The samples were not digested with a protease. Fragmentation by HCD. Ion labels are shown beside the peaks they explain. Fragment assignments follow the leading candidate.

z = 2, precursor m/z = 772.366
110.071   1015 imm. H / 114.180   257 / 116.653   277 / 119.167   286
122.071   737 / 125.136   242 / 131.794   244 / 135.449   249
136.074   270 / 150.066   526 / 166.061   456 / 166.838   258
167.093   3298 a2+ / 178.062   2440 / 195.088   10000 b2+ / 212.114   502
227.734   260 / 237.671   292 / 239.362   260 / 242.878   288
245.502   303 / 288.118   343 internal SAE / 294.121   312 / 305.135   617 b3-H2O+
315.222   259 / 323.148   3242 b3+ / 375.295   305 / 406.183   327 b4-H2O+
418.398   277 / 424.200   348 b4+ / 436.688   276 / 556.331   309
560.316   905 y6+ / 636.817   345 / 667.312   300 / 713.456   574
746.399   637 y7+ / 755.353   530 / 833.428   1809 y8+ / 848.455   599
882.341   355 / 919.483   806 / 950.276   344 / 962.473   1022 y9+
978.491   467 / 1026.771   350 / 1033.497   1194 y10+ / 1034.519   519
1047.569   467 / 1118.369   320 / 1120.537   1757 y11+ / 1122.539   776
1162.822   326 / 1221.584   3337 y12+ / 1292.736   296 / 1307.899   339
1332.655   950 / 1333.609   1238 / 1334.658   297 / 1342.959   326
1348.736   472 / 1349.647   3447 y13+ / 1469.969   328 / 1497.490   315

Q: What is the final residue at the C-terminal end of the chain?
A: The residue is valine (V).

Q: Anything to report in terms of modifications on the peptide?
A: No reportable modification.

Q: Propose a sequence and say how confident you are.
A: GHQTSAESWGTGRAV - 0.99